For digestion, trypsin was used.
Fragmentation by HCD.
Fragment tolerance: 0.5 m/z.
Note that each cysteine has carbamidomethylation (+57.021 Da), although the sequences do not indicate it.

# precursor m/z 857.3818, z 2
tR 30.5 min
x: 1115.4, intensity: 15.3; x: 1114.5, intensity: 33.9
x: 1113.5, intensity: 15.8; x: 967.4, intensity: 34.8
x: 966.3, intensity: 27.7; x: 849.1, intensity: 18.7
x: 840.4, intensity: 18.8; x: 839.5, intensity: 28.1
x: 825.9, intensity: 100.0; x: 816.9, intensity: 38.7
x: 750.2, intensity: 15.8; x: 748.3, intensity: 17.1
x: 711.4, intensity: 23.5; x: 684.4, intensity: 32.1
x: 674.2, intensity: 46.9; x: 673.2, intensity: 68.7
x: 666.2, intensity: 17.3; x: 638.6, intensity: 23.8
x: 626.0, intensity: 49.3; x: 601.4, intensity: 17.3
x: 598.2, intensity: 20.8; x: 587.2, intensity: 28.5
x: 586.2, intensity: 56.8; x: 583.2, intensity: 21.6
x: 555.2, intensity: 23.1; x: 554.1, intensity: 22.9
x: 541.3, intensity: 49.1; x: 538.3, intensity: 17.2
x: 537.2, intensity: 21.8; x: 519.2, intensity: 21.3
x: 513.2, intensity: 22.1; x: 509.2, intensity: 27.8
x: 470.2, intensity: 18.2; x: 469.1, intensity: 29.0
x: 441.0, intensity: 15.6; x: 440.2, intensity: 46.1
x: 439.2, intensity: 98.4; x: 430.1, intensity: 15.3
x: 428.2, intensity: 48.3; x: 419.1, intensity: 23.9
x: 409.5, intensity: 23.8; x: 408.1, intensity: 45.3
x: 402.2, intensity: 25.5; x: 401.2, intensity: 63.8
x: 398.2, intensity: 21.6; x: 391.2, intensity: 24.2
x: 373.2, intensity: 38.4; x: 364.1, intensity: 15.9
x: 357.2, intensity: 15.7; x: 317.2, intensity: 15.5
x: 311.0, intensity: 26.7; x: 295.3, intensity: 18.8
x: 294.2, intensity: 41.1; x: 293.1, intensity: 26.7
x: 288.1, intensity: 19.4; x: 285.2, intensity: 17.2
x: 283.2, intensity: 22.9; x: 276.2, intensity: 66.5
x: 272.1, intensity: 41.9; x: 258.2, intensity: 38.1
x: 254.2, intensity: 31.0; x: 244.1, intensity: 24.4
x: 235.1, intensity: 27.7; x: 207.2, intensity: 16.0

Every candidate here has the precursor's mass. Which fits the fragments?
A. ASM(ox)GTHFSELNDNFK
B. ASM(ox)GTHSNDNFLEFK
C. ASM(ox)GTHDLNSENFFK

Chosen: A (ASM(ox)GTHFSELNDNFK). Matched b and y ions by option: 9 for A, 5 for B and 7 for C.

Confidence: 0.99
Identified fragments:
276.2: y2-H2O
288.1: b3-H2O
294.2: y2
391.2: y3-NH3
408.1: y3
583.2: b6-H2O
601.4: b6
626.0: y10^2
748.3: b7
750.2: y6
966.3: y8
1113.5: y9